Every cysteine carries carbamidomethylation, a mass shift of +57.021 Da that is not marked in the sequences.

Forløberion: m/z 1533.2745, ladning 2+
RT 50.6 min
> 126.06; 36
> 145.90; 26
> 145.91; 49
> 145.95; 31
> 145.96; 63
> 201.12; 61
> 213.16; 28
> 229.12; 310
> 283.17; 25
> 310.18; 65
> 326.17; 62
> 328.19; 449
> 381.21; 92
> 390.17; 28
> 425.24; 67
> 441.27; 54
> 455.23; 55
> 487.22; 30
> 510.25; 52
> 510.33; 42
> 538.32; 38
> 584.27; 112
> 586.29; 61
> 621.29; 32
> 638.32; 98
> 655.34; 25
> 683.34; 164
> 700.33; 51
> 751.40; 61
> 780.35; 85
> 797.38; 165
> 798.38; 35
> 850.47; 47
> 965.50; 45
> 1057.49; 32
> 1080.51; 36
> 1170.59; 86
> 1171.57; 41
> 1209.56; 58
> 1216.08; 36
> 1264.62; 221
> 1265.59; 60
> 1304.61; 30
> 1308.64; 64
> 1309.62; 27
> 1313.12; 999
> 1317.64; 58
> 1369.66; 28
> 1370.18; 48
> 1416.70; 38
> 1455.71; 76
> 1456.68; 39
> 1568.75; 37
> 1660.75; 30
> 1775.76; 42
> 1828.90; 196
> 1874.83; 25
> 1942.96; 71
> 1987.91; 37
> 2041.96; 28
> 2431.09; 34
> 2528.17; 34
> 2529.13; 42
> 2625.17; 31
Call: DLVLPPPYEVNPYLFVEDDVIQQ(deam)AYK
How sure: 0.98
Modifications: deamidation on Q23; Molecular formula: C145H213N29O44; Theoretical neutral mass: 3064.5321 Da; Mass error: +0.8 ppm
Peak annotations: 201.12 a2 | 213.16 internal LV | 229.12 b2 | 310.18 y2 | 328.19 b3 | 381.21 y3 | 390.17 internal PYE | 441.27 b4 | 455.23 internal PPPY | 487.22 internal PPYE | 510.25 y4 | 510.33 a5 | 538.32 b5 | 584.27 internal PPPYE | 586.29 internal PPYEV | 621.29 y5-NH3 | 638.32 y5 | 683.34 internal PPPYEV | 751.40 y6 | 850.47 y7 | 965.50 y8 | 1080.51 y9 | 1209.56 y10 | 1216.08 y20++ | 1264.62 y21++ | 1304.61 y22-NH3++ | 1308.64 y11 | 1313.12 y22++ | 1369.66 y23++ | 1455.71 y12 | 1828.90 y15 | 1942.96 y16

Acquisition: The sample analysed here came from Periplaneta americana. Sample details: material: brain tissue; treatment: commercial pesticide (Laxman Rekha). Cleaved with trypsin. Fragmentation by HCD; spectra measured on Q Exactive.